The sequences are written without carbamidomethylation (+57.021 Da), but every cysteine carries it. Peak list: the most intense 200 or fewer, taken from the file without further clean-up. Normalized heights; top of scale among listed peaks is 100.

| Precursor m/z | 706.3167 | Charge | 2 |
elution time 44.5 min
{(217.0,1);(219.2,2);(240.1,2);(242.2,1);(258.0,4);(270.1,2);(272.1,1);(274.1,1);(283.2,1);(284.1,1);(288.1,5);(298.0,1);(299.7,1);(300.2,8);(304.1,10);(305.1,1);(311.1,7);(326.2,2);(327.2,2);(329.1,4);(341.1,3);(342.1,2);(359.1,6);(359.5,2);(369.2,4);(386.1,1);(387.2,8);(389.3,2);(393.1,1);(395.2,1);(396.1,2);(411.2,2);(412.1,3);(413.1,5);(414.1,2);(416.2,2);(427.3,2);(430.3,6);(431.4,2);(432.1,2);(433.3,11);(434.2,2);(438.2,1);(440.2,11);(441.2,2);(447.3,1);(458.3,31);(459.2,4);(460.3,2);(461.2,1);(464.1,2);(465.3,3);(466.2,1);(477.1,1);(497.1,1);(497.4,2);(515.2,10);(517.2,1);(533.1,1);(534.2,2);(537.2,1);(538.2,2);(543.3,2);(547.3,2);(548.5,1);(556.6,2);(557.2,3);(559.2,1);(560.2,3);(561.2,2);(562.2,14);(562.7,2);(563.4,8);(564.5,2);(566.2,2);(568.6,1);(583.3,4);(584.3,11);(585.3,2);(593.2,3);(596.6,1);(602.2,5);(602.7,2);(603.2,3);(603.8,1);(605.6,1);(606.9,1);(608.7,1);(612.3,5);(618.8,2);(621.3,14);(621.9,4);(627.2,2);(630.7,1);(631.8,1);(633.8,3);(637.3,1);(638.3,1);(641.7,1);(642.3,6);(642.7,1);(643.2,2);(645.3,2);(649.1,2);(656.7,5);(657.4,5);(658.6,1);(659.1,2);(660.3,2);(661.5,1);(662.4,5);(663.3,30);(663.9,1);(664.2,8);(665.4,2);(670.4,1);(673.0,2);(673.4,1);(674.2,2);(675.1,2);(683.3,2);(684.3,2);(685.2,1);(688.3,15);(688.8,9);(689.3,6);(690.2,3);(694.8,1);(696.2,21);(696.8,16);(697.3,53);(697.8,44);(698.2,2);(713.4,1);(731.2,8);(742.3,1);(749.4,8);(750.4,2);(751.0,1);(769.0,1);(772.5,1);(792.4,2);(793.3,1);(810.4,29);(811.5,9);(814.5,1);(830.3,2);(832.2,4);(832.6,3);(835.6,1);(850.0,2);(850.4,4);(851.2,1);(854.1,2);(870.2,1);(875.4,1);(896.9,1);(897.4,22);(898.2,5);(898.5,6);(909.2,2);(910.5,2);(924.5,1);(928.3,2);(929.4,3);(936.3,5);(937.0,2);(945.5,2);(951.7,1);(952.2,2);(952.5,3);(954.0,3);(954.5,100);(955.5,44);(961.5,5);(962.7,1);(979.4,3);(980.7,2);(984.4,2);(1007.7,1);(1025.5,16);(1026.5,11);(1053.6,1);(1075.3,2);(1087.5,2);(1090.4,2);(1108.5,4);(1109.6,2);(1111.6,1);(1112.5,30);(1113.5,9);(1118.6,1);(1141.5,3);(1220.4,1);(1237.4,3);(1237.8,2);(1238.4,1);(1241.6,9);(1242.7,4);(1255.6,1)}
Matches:
- VAESAGSFTEEER, 0.99
Precursor mass error: -5.3 ppm
Matched intensity: 55%
Backbone bonds with an ion: 10 of 12
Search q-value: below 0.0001
Taxon: Prymnesium parvum
Precursor neutral mass: 1410.619 Da
Residues the ladder does not order: V1-A2, E12-R13
Matched peaks: 954.5 (y8); 697.3 (prec-H2O++); 955.5 (y8 13C); 458.3 (b5); 663.3 (y5); 1112.5 (y10); 810.4 (y6); 897.4 (y7); 1025.5 (y9); 621.3 (y11++); 562.2 (y4); 584.3 (b7-H2O); 1026.5 (y9 13C); 440.2 (b5-H2O); 433.3 (y3); 304.1 (y2); 515.2 (b6); 1113.5 (y10 13C); 811.5 (y6 13C); 1241.6 (y11); 749.4 (b8); 300.2 (b3); 387.2 (b4); 430.3 (a5); 602.2 (b7); 961.5 (b10-H2O); 1108.5 (b11); 1242.7 (y11 13C); 369.2 (b4-H2O); 459.2 (b5 13C); 850.4 (b9); 979.4 (b10); 750.4 (b8 13C); 434.2 (y3 13C); 645.3 (y5-H2O); 792.4 (y6-H2O); 441.2 (b5-H2O 13C); 585.3 (b7-H2O 13C); 1109.6 (b11 13C); 962.7 (b10-H2O 13C)

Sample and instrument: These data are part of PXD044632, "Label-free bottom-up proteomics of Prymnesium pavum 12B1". Species sampled: Prymnesium parvum. Experimental condition: strain: 12B1; material: lyophilized cell pellet; extract: tryptic peptides (urea/SDS lysate). Enzyme used for proteolysis: trypsin. The instrument was Orbitrap Fusion, and the fragmentation method was CID. Fragment masses are of low resolution, good to about 0.5 m/z.